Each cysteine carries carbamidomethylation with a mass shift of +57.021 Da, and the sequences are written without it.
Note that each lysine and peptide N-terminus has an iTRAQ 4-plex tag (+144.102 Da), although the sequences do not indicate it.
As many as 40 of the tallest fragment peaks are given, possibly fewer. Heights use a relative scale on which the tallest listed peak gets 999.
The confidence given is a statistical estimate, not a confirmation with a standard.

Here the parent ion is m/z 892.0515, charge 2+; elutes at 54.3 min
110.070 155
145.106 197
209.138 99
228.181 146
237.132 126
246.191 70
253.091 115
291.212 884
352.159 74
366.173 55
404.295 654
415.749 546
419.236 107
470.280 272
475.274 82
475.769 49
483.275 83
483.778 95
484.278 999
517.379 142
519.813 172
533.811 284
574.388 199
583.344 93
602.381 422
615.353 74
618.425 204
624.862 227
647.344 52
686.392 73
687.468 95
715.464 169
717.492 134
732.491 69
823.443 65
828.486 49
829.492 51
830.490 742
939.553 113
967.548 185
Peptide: ANKLDHVVTIIK (almost certain, 99%)
Modifications: only the fixed ones | Molecular formula: C73[13C]9H143N20[15N]3O20 | Theoretical neutral mass: 1782.1093 Da | Error: -11.7 ppm | Share of listed intensity explained: 78% | From protein: Protein arginine N-methyltransferase 1 (PRMT1, Q99873) | Protein's organism: Homo sapiens | Observed mass: 1782.088 Da
Assigned peaks:
110.070 155 H immonium
145.106 197 cleaved tag
209.138 99 internal HV-CO
228.181 146 unassigned
237.132 126 internal HV
246.191 70 unassigned
253.091 115 internal DH
291.212 884 y1
352.159 74 internal DHV
366.173 55 internal LDH
404.295 654 y2
415.749 546 unassigned
419.236 107 unassigned
470.280 272 unassigned
475.274 82 b6-H2O++
475.769 49 b6-NH3++
483.275 83 unassigned
483.778 95 unassigned
484.278 999 b6++
517.379 142 y3
519.813 172 unassigned
533.811 284 b7++
574.388 199 a3
583.344 93 b8++
602.381 422 b3
615.353 74 internal NKLD
618.425 204 y4
624.862 227 b9-H2O++
647.344 52 unassigned
686.392 73 unassigned
687.468 95 a4
715.464 169 b4
717.492 134 y5
732.491 69 unassigned
823.443 65 unassigned
828.486 49 unassigned
829.492 51 unassigned
830.490 742 b5
939.553 113 a6
967.548 185 b6

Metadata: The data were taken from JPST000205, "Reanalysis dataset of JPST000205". The sample was obtained from Homo sapiens. Proteins were proteolysed with trypsin. Recorded on LTQ Orbitrap Velos.